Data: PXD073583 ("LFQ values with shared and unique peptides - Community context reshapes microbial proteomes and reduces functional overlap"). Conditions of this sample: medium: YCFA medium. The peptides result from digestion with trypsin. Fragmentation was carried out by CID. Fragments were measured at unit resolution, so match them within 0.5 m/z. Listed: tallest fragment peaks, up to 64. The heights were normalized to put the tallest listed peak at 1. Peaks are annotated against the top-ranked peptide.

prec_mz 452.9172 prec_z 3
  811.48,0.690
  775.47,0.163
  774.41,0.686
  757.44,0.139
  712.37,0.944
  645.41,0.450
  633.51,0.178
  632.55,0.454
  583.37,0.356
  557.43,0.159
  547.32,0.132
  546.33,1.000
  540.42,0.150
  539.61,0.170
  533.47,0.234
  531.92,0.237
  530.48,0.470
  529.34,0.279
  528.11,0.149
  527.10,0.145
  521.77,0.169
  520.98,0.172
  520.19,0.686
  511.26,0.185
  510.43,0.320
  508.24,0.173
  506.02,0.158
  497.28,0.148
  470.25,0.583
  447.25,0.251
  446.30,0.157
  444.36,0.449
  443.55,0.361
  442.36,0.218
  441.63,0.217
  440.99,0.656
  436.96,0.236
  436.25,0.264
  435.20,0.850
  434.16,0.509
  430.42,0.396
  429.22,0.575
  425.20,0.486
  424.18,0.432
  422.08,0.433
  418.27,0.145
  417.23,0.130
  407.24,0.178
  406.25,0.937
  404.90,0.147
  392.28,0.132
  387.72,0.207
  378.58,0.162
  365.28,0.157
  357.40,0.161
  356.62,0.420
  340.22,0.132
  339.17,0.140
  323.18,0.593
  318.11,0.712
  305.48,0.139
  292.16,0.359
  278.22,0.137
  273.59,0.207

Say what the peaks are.
y3 +GNK 318.11; y4 +E 447.25; y5 +V 546.33; y6 +V 645.41; y6(2+) 323.18; y7 +E 774.41; y7(2+) 387.72; y8(2+) +I 444.36; b4 470.25; b5 +I 583.37; b6 +E 712.37; b6(2+) 356.62; b7 +V 811.48; b7(2+) 406.25; b9(2+) +VE 520.19; b3-H2O 339.17; y5 isotope 547.32; y7 isotope 775.47

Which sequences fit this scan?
{"IENIIEVVEGNK": "99%"}

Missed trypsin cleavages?
None were missed.